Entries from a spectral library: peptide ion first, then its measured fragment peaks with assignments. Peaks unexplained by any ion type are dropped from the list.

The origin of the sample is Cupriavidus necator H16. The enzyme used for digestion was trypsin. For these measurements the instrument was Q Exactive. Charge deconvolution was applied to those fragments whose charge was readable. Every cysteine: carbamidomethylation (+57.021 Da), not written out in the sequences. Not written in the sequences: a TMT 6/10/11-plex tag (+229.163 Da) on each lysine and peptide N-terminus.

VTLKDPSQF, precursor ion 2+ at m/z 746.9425
120.081 4 imm. F
230.171 50 cleaved tag
276.135 2 y2-18
277.120 2 y2-17
294.143 2 y2
301.245 10 a1
329.240 16 b1
430.288 5 b2
478.230 2 y4
543.371 3 b3
687.426 7 internal-TLKD
900.631 5 b4
950.519 3 y6
1015.659 100 b5
1063.594 2 y7
1112.714 2 b6
1164.649 9 y8
1171.749 4 a7
1199.743 8 b7
1299.806 6 a8
1309.791 3 b8-18
1327.799 8 b8
1492.882 74 p
Confidence: 99%

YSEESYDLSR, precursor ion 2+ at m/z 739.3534
102.056 2 imm. E
112.088 5 imm. R-17
136.077 15 imm. Y
158.093 9 y1-17
175.120 32 y1
230.171 56 cleaved tag
245.126 10 y2-17
262.152 4 y2
357.227 3 y3-18
358.210 3 y3-17
365.240 7 a1
366.130 3 internal-SYD
375.237 34 y3
393.235 10 b1
480.266 3 b2
581.315 3 a3
609.310 7 b3
807.375 4 b5-18
825.384 10 b5
869.401 4 y7
988.446 2 b6
1085.475 10 y9
1103.474 30 b7
1216.555 3 b8
1303.580 3 b9
1477.703 100 p
Confidence: 99%

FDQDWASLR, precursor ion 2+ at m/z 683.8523
101.072 8 imm. Q
112.088 8 imm. R-17
120.082 33 imm. F
158.093 16 y1-17
159.093 30 imm. W
175.120 56 y1
230.172 87 cleaved tag
271.177 9 y2-17
288.205 6 y2
349.246 7 a1
358.212 8 y3-17
377.241 9 b1
492.268 26 b2
620.327 5 b3
632.354 54 y5
735.354 54 b4
875.440 22 y7
921.434 10 b5
990.467 6 y8
992.470 8 b6
1061.492 7 b7-18
1079.501 8 b7
1366.700 100 p
Confidence: 99%

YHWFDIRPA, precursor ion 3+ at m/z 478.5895
110.072 29 imm. H
112.088 4 imm. R-17
120.082 27 imm. F
136.077 3 imm. Y
159.093 100 imm. W
187.109 15 y2
201.125 4 internal-DI-28
229.120 2 internal-DI
230.172 38 cleaved tag
263.105 3 internal-FD
270.194 9 internal-IR
326.184 4 y3-17
343.211 4 y3
365.241 14 a1
385.223 3 internal-DIR
393.236 38 b1
456.295 42 y4
502.300 42 a2
530.294 42 b2
571.322 11 y5
688.382 3 a3
716.375 5 b3
718.391 12 y6
904.471 4 y7
978.472 3 b5
Confidence: 99%

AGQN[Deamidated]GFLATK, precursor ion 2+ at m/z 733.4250
101.072 2 imm. Q
120.081 7 imm. F
230.171 69 cleaved tag
273.213 8 a1
301.209 19 b1
358.230 5 b2
376.277 18 y1
477.325 10 y2
486.289 8 b3
548.362 10 y3
601.316 40 b4
658.340 3 b5
661.445 3 y4
805.405 4 b6
865.536 29 y6
918.487 4 b7
980.561 7 y7
989.526 3 b8
1165.641 4 y9
1465.848 100 p
Confidence: 99%